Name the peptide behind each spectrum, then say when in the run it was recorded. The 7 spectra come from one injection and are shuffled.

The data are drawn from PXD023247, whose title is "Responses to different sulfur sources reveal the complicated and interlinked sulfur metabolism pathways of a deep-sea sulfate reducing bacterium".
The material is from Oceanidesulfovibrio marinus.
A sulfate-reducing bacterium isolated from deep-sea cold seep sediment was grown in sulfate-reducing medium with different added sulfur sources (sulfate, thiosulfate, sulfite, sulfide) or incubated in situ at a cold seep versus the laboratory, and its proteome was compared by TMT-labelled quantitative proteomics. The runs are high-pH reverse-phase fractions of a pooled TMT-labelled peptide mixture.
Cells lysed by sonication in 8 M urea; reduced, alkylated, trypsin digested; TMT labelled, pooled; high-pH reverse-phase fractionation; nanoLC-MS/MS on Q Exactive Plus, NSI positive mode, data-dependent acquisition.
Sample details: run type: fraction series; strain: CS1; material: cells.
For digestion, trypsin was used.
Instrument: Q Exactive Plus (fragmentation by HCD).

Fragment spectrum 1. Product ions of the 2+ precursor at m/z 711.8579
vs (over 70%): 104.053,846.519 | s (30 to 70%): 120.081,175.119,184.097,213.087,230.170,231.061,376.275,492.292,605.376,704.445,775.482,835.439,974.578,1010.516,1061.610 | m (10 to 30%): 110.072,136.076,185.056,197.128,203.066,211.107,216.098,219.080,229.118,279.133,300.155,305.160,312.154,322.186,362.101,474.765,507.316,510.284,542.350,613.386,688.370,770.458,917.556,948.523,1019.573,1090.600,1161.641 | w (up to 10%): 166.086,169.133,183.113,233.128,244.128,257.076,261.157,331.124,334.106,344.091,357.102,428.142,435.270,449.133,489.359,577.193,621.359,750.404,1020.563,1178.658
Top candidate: DDMSGAAAVLGLFR
Est. probability: 0.99
Assigned peaks:
  104.053 imm. M
  846.519 y(8)
  974.578 y(10)
  775.482 y(7)
  120.081 imm. F
  1061.610 y(11)
  492.292 y(4)
  704.445 y(6)
  605.376 y(5)
  231.061 b(2)
  175.119 y(1)
  917.556 y(9)
  203.066 a(2)
  362.101 b(3)
  322.186 y(2)
  219.080 int. MS
  216.098 int. SGA
  305.160 y(2)-NH3
  344.091 b(3)-H2O
  334.106 a(3)
  261.157 int. LF
  435.270 y(3)
  577.193 b(6)
  449.133 b(4)
Elution time: 55.4 minutes

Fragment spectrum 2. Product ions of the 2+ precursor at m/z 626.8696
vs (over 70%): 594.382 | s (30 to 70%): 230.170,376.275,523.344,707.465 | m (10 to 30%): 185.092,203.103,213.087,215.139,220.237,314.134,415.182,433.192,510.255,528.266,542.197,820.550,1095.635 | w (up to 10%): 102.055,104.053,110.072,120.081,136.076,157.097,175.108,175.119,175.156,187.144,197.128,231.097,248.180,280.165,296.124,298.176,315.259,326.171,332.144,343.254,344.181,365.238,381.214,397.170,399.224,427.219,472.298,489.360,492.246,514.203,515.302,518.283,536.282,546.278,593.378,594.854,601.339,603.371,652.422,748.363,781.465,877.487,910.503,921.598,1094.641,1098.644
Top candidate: TTETLIAFK(+229.16)
Est. probability: 0.99
Assigned peaks:
  594.382 y(3)
  707.465 y(4)
  523.344 y(2)
  376.275 y(1)
  230.170 whole tag
  314.134 b(3)-H2O
  415.182 b(4)-H2O
  185.092 b(2)-H2O
  203.103 b(2)
  433.192 b(4)
  213.087 int. TE-H2O
  528.266 b(5)-H2O
  820.550 y(5)
  215.139 int. TL
  332.144 b(3)
  231.097 int. TE
  120.081 imm. F
  102.055 imm. E
  175.108 a(2)
  921.598 y(6)
  326.171 int. ETL-H2O
  546.278 b(5)
  187.144 int. TL-CO
  518.283 a(5)
  197.128 int. TL-H2O
  344.181 int. ETL
Elution time: 37.9 minutes

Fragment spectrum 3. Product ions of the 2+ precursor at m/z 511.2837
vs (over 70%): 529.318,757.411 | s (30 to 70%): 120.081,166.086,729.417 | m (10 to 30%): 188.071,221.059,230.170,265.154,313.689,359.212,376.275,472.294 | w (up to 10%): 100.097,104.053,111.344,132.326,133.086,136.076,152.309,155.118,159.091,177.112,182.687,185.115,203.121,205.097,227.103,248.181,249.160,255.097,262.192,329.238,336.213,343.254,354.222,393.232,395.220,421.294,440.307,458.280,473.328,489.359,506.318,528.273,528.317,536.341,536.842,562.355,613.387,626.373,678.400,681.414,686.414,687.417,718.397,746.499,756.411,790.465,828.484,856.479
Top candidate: (+229.16)-ELGPMVF
Est. probability: 0.98
Assigned peaks:
  757.411 b(5)
  529.318 b(3)
  120.081 imm. F
  166.086 y(1)
  729.417 a(5)
  230.170 whole tag
  472.294 b(2)
  359.212 b(1)
  265.154 y(2)
  626.373 b(4)
  856.479 b(6)
  828.484 a(6)
  104.053 imm. M
Elution time: 53.4 minutes

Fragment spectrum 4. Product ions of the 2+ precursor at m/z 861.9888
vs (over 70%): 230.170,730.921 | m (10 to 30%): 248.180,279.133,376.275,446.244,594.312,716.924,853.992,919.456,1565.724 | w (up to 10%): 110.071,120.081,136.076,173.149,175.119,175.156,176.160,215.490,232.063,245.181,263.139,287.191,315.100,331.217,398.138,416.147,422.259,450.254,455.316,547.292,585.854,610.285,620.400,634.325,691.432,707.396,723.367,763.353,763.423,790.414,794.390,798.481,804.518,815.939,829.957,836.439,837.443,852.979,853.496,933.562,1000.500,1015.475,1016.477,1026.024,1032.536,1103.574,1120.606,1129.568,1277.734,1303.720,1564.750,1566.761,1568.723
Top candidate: (+229.16)-TDTSGVEIAK(+229.16)PF
Est. probability: 0.99
Assigned peaks:
  730.921 b(10)^2
  230.170 whole tag
  446.244 b(2)
  919.456 b(7)
  331.217 b(1)
  852.979 prec-H2O^2
  1103.574 b(9)
  790.414 b(6)
  547.292 b(3)
  620.400 y(3)
  120.081 imm. F
  691.432 y(4)
  1032.536 b(8)
  263.139 y(2)
  1277.734 y(10)
  804.518 y(5)
  634.325 b(4)
  933.562 y(6)
Elution time: 40.9 minutes

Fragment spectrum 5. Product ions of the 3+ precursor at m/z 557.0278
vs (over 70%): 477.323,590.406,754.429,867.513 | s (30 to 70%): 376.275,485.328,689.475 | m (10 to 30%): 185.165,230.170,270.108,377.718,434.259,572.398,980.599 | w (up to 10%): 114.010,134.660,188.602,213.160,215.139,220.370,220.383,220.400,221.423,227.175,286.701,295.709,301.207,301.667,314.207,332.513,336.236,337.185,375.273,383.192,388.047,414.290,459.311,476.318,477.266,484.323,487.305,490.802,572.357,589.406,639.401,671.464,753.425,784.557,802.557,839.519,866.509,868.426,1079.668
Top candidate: (+229.16)-ALAPGDLLVLTK(+229.16)
Est. probability: 0.99
Assigned peaks:
  754.429 b(6)
  477.323 y(2)
  590.406 y(3)
  867.513 b(7)
  376.275 y(1)
  485.328 b(3)
  689.475 y(4)
  270.108 int. PGD
  980.599 b(8)
  185.165 int. LV-CO
  230.170 whole tag
  572.398 y(3)-H2O
  213.160 int. LV
  383.192 int. PGDL
  414.290 b(2)
  336.236 y(4)-H2O^2
  671.464 y(4)-H2O
  286.701 y(3)-H2O^2
  802.557 y(5)
  215.139 int. LT
  459.311 y(2)-H2O
  301.207 b(1)
  1079.668 b(9)
  227.175 int. LL
  639.401 b(5)
  314.207 int. VLT
  839.519 a(7)
  295.709 y(3)^2
Elution time: 55.3 minutes

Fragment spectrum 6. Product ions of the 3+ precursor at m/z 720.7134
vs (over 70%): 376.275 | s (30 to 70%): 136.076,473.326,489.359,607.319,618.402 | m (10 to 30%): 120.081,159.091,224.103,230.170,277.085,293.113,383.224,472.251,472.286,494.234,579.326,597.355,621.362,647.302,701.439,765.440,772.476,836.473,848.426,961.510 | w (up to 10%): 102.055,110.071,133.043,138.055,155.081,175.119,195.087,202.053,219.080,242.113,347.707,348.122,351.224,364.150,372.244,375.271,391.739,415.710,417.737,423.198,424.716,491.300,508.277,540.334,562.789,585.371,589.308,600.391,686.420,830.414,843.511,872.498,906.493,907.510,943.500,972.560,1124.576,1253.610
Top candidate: HGIDALPGSLYEAAM(+15.99)ELK(+229.16)
Est. probability: 0.99
Assigned peaks:
  376.275 y(1)
  607.319 b(6)
  136.076 imm. Y
  489.359 y(2)
  618.402 y(3)
  765.440 y(4)
  961.510 b(10)
  701.439 y(4)-CH4SO
  230.170 whole tag
  293.113 int. YE
  494.234 b(5)
  647.302 int. PGSLYE
  772.476 y(5)-CH4SO
  383.224 y(4)^2
  836.473 y(5)
  579.326 a(6)
  277.085 int. M(+15.99)E
  848.426 b(9)
  472.251 b(10)-H2O^2
  224.103 int. PGS-H2O
  830.414 b(9)-H2O
  843.511 y(6)-CH4SO
  110.071 imm. H
  943.500 b(10)-H2O
  907.510 y(6)
  415.710 b(9)-H2O^2
  242.113 int. PGS
  102.055 imm. E
  219.080 int. AM(+15.99)
  348.122 int. AM(+15.99)E
  1253.610 b(12)
  195.087 b(2)
  600.391 y(3)-H2O
  351.224 y(4)-CH4SO^2
  364.150 int. YEA
  1124.576 b(11)
  423.198 b(4)
  972.560 y(7)-CH4SO
  562.789 b(11)^2
  155.081 int. PG
  589.308 b(6)-H2O
  424.716 b(9)^2
Elution time: 49.9 minutes

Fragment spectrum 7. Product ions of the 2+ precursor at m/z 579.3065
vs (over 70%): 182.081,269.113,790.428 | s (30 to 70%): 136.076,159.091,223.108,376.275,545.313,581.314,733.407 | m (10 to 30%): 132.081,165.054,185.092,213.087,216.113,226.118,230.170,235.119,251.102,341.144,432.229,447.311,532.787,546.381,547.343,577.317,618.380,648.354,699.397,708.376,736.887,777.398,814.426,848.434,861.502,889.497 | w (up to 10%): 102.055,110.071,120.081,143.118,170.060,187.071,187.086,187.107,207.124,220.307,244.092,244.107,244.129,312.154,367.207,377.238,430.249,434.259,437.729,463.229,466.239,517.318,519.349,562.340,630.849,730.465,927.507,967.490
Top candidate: (+229.16)-FGLADGVSY
Est. probability: 0.99
Assigned peaks:
  182.081 y(1)
  269.113 y(2)
  790.428 b(6)
  136.076 imm. Y
  733.407 b(5)
  547.343 b(3)
  889.497 b(7)
  861.502 a(7)
  618.380 b(4)
  230.170 whole tag
  226.118 int. GVS-H2O
  251.102 y(2)-H2O
  120.081 imm. F
  434.259 b(2)
  187.071 int. AD
  187.107 int. VS
  244.129 int. GVS
  377.238 b(1)
  519.349 a(3)
  244.092 int. ADG
Elution time: 45.6 minutes